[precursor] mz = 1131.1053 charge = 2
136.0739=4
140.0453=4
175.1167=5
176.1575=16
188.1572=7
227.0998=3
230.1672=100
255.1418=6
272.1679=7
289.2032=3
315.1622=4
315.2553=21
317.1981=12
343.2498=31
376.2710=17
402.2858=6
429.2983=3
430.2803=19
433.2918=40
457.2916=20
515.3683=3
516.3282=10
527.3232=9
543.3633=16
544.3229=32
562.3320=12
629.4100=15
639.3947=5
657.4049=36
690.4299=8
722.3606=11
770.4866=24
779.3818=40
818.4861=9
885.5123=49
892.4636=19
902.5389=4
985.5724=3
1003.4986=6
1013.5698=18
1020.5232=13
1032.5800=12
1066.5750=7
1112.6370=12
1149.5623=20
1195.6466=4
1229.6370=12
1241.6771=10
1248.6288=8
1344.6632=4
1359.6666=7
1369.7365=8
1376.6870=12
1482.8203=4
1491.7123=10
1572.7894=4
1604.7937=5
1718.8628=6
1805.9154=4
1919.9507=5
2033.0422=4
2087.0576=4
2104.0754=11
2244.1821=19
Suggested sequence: (tmt)-INSLIDQVEQLGC(cam)EGK(tmt)
Confidence: almost certain, 99%
Molecular formula: C91[13C]8H167N23[15N]2O32S
Bonds covered: 15 of 15
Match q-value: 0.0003
Organism: Nematostella vectensis
Order taken from the database: none
Fragment assignments:
230.1672  intact tag
315.1622  internal-NSL
315.2553  a1
343.2498  b1
376.2710  y1
429.2983  a2
433.2918  y2
457.2916  b2
516.3282  a3
544.3229  b3
562.3320  y3
629.4100  a4
639.3947  b4-H2O
657.4049  b4
722.3606  y4
770.4866  b5
779.3818  y5
885.5123  b6
892.4636  y6
985.5724  a7
1003.4986  y7-NH3
1013.5698  b7
1020.5232  y7
1112.6370  b8
1149.5623  y8
1241.6771  b9
1248.6288  y9
1359.6666  y10-NH3
1369.7365  b10
1376.6870  y10
1482.8203  b11
1491.7123  y11
1604.7937  y12

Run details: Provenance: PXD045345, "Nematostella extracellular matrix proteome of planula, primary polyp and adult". Sample: Nematostella vectensis. Recorded for this sample: material: decellularized mesoglea (extracellular matrix). Proteolysis: trypsin. Spectra were acquired on Q Exactive.